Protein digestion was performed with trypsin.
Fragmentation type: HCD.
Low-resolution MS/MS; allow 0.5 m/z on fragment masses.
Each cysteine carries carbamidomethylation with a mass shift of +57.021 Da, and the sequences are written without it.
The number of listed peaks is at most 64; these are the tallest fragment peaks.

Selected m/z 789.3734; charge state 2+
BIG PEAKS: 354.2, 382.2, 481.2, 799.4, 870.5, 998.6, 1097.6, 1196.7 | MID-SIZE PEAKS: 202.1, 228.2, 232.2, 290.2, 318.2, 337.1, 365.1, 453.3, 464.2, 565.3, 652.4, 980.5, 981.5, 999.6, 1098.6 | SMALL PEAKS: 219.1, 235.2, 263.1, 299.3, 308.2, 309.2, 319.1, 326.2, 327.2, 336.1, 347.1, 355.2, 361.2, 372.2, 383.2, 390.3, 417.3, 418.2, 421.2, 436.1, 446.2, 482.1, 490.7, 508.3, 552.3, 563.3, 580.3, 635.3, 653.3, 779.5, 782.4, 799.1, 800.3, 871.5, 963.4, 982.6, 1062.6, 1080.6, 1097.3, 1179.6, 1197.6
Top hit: W[Dioxidation]YVVQAFSGFEGR, probability 0.90
Modified residues: dioxidation on W1 | Explained intensity: 84% | Backbone bonds with an ion: 10 of 12 | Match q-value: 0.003 | Observed mass: 1576.732 Da
Interpreted peaks: 232.2 (y_2), 361.2 (y_3), 508.3 (y_4), 565.3 (y_5), 652.4 (y_6), 799.4 (y_7), 870.5 (y_8), 998.6 (y_9), 1097.6 (y_10), 1196.7 (y_11), 382.2 (b_2), 481.2 (b_3), 580.3 (b_4), 779.5 (b_6), 635.3 (y_6-17), 782.4 (y_7-17), 980.5 (y_9-18), 981.5 (y_9-17), 1080.6 (y_10-17), 1179.6 (y_11-17), 464.2 (b_3-17), 563.3 (b_4-17), 354.2 (a_2), 453.3 (a_3), 552.3 (a_4), 383.2 (b_2 isotope), 482.1 (b_3 isotope), 653.3 (y_6 isotope), 800.3 (y_7 isotope), 871.5 (y_8 isotope), 982.6 (y_9-17 isotope), 999.6 (y_9 isotope), 1098.6 (y_10 isotope), 1197.6 (y_11 isotope)